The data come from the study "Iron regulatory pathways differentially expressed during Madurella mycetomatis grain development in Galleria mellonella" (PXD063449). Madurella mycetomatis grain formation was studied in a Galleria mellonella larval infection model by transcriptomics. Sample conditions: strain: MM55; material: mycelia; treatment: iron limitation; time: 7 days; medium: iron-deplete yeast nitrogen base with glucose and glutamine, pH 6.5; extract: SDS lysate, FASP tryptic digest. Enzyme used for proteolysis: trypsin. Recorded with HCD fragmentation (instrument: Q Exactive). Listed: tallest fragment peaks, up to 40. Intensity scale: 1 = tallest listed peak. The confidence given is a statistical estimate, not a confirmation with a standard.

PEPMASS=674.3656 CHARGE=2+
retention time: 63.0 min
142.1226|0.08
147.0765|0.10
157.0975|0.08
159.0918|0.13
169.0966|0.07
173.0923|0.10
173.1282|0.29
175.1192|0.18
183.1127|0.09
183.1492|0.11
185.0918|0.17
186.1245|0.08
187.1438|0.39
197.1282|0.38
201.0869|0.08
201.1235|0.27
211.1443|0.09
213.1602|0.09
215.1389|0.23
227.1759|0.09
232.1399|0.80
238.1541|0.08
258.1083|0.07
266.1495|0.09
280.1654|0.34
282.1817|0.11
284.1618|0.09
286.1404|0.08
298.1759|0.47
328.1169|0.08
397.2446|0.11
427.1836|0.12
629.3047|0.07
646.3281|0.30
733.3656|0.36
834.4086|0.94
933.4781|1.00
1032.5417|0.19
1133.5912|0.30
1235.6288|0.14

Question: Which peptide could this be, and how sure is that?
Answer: {"ITTVVTSWLDGR": "99%"}

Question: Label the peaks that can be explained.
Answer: 175.1192 (y_1) | 232.1399 (y_2) | 646.3281 (y_5) | 733.3656 (y_6) | 834.4086 (y_7) | 933.4781 (y_8) | 1032.5417 (y_9) | 1133.5912 (y_10) | 215.1389 (b_2) | 629.3047 (y_5-NH3) | 197.1282 (b_2-H2O) | 298.1759 (b_3-H2O) | 397.2446 (b_4-H2O) | 187.1438 (a_2) | 173.1282 (TV-CO internal) | 183.1127 (TV-H2O internal) | 201.1235 (TV internal) | 286.1404 (LDG internal) | 159.0918 (immonium W)

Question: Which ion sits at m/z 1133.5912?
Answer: m/z 1133.5912, ion y_10, the last 10 residues (TVVTSWLDGR), charge 1+.

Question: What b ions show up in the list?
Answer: b2.